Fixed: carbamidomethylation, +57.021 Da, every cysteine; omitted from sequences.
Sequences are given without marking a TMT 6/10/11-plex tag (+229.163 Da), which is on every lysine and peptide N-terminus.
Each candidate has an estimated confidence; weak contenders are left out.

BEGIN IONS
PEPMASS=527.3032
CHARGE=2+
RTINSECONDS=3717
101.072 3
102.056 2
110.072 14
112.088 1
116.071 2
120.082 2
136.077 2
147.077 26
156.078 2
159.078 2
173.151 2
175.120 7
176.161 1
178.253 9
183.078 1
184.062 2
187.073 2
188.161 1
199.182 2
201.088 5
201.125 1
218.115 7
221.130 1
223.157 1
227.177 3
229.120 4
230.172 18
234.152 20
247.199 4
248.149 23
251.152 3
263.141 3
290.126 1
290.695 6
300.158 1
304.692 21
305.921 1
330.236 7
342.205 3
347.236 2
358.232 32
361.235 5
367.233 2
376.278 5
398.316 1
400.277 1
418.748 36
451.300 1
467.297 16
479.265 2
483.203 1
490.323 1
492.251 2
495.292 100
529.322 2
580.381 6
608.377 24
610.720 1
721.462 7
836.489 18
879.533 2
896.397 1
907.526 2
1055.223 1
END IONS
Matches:
#1 QHLLDAQ - 95%
Elemental formula: C43[13C]4H77N12[15N]O14
Share of listed intensity explained: 72%
Cleavages seen: 6 of 6
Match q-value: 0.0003
Source protein: Probable nitronate monooxygenase (Dhaf_3815, B8FRS1)
Location: 212-218
Organism: Desulfitobacterium hafniense
Precursor neutral mass: 1052.592 Da
Cleavage: one end was not made by the enzyme
Annotation:
101.072: Q immonium
110.072: H immonium
147.077: y1
159.078: internal DA-CO
187.073: internal DA
199.182: internal LL-CO
201.088: y2-NH3
201.125: internal LD-CO
218.115: y2
223.157: internal HL-CO
227.177: internal LL
229.120: internal LD
230.172: intact tag
251.152: internal HL
300.158: internal LDA
330.236: a1
342.205: internal LLD
358.232: b1
361.235: b4^2
418.748: b5^2
467.297: a2
479.265: internal HLLD
495.292: b2
580.381: a3
608.377: b3
721.462: b4
836.489: b5
879.533: a6
907.526: b6

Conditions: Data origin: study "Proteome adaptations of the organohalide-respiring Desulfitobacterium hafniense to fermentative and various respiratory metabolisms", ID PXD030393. Taxonomy: Desulfitobacterium hafniense DCB-2. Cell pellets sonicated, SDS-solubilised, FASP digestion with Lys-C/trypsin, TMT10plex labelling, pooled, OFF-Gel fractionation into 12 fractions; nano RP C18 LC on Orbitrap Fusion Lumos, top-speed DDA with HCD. Recorded for this sample: strain: DCB-2; material: cells; extract: OFF-Gel peptide fraction; fraction: 04. Enzyme: trypsin. These are HCD spectra acquired on Orbitrap Fusion Lumos.